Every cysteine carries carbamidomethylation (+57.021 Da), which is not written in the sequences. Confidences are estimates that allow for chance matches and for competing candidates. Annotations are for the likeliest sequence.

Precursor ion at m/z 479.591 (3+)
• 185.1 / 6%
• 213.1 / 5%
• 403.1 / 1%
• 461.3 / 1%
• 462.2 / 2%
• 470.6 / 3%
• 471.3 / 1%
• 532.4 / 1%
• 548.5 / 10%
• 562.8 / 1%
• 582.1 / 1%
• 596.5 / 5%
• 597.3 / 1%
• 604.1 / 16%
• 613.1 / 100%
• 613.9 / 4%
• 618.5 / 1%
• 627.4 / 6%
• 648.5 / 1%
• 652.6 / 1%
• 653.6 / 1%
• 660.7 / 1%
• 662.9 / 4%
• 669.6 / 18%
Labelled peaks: {"185.1": "a2", "213.1": "b2", "548.5": "y8²⁺", "604.1": "y9-H2O²⁺", "613.1": "y9²⁺", "669.6": "y10²⁺"}
Top hit: VLEFYHPEFKK
Posterior probability: 99%
Mods: none; Monoisotopic mass: 1435.7500 Da; Cleavages seen: 3 of 10; Organism: Staphylococcus aureus; Measured neutral mass: 1435.751 Da

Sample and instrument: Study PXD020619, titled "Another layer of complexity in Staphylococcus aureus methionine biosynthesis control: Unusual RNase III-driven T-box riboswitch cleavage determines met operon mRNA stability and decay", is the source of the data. The sample under study is from Staphylococcus aureus subsp. aureus str. Newman. The proteins had been digested by trypsin. Fragmented using CID. Low-resolution MS/MS; allow 0.5 m/z on fragment masses.